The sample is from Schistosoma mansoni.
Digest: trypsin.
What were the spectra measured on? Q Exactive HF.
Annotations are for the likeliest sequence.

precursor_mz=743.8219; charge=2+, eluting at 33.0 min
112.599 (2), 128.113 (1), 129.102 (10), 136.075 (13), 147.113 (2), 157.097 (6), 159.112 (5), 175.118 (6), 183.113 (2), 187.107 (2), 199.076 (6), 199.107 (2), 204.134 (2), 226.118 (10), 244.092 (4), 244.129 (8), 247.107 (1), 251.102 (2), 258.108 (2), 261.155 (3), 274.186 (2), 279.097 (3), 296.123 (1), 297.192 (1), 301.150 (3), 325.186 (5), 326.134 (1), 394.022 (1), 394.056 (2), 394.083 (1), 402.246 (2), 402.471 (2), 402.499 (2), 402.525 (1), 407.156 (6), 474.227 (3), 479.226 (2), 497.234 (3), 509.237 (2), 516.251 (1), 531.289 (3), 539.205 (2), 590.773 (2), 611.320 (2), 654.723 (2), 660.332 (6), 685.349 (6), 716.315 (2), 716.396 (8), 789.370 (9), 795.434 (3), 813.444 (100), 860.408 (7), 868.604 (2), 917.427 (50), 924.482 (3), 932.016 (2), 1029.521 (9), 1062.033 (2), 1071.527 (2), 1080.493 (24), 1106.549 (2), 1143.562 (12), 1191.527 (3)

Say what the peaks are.
  136.08 immonium Y
  175.12 y1
  251.10 a2
  258.11 internal GAE
  274.19 y2
  279.10 b2
  402.25 y3
  407.16 b3
  531.29 y4
  660.33 y5
  789.37 y6
  860.41 y7
  917.43 y8
  1080.49 y9
  1191.53 y10-NH3

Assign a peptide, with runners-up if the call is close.
YDQYGAEEEQVR (confidence 99%)
Probable co-eluting peptide: GVSVNSEPPSNTIGK, charge 2, m/z 743.38; its peaks: y1 147.11, b2 157.10, y2 204.13, b3 244.13, y7 716.40, y8 813.44, y10 1029.52, y11 1143.56